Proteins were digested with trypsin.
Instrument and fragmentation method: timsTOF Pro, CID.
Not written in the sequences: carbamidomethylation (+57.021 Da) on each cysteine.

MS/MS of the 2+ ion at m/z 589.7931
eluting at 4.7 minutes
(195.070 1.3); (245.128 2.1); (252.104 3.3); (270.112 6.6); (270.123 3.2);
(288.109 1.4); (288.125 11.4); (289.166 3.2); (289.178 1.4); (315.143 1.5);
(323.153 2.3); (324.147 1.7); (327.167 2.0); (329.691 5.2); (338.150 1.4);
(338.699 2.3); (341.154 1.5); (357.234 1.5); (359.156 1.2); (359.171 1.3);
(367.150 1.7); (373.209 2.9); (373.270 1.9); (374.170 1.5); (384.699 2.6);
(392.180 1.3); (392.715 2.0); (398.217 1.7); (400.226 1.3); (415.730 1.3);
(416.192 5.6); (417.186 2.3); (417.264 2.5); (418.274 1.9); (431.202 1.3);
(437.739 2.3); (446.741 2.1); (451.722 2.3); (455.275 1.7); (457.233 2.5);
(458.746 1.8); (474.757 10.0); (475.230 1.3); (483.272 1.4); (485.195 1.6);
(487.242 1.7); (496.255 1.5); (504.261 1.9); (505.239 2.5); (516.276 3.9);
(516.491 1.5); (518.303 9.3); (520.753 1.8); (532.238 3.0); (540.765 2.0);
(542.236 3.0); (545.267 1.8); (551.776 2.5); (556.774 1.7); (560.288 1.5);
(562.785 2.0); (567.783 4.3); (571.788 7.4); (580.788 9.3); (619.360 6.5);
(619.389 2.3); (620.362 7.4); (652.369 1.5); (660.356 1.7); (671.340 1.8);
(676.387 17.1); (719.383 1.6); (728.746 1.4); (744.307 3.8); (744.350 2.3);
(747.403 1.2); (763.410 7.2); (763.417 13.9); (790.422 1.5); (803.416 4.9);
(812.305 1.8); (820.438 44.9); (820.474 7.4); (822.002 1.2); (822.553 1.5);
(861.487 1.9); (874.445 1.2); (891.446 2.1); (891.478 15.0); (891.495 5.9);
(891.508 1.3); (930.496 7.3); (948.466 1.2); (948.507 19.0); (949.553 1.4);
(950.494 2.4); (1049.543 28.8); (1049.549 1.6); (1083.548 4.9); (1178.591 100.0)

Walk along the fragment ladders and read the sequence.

Precursor (2+) at m/z 589.7931: neutral mass 1177.572 Da.

y series from the C-terminal end, starting value H2O + H+ (19.018):
y? 289.166: +270.148 = maybe N + R; order not shown
y? 417.264: +128.098 = K
y? 518.303: +101.039 = T
y? 619.360: +101.057 = T
y? 676.387: +57.027 = G
y? 763.410: +87.023 = S
y? 820.438: +57.028 = G
y? 891.478: +71.040 = A
y? 948.507: +57.029 = G
y? 1049.543: +101.036 = T
Taking the last y ion from MH+ leaves 129.04 = perhaps E

b fragments, read from the N-terminus, starting with one proton (1.007):
b? 288.125: +287.118 = maybe T + W; order not shown
b? 359.156: +71.031 = A

Reading, N- to C-terminus: (129.04 Da)TGAGSGTTK(270.148 Da) (unresolved stretches are given as masses).

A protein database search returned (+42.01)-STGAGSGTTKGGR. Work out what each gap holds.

129.04 Da is (+42.01)-S, whose residues add up to 129.043.
270.148 Da is GGR, whose residues add up to 270.144.
Peptide mass: 1177.569 Da (calculated).

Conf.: 0.99
Assignments:
1178.591  parent
820.438  y9
1049.543  y12
948.507  y11
676.387  y7
891.478  y10
288.125  b3
474.757  y11^2
518.303  y5
580.788  parent-H2O^2
930.496  y11-H2O
763.410  y8
270.112  b3-H2O
619.360  y6
329.691  y7-H2O^2
803.416  y9-NH3
516.276  y12-H2O^2
744.307  b9-H2O
289.166  y3
542.236  b7-H2O
373.209  y8-H2O^2
417.264  y4
338.699  y7^2
485.195  b6-H2O
341.154  b4-H2O
400.226  y4-NH3
359.156  b4
874.445  y10-NH3